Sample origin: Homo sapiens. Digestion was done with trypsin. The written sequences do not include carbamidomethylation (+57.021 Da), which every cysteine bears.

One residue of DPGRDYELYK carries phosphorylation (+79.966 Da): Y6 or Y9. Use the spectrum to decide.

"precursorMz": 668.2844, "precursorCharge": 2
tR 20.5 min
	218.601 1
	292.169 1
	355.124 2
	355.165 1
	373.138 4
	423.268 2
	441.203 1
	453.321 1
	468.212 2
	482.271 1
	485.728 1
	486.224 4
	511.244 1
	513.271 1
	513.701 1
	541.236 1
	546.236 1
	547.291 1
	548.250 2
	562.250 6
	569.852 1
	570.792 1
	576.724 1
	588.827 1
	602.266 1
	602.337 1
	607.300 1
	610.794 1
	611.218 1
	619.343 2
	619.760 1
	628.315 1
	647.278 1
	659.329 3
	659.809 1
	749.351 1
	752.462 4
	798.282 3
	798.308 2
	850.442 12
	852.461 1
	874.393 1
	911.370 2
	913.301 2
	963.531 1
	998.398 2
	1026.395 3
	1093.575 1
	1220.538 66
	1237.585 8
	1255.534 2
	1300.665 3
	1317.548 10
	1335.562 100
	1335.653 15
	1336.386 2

Evidence: y3 at 423.268, b7 at 913.301 and b8 at 1026.395. Fits Y6. Does not fit Y9. It sits on Y6: DPGRDY[Phospho]ELYK.

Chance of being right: 0.98
Identified fragments: y3 423.268 | b8++ 513.701 | b5 541.236 | y8++ 562.250 | y9-NH3++ 602.266 | int(PGRDY[Phospho]E) 798.282 | b7 913.301 | a8 998.398 | b8 1026.395 | y9 1220.538 | precursor 1335.562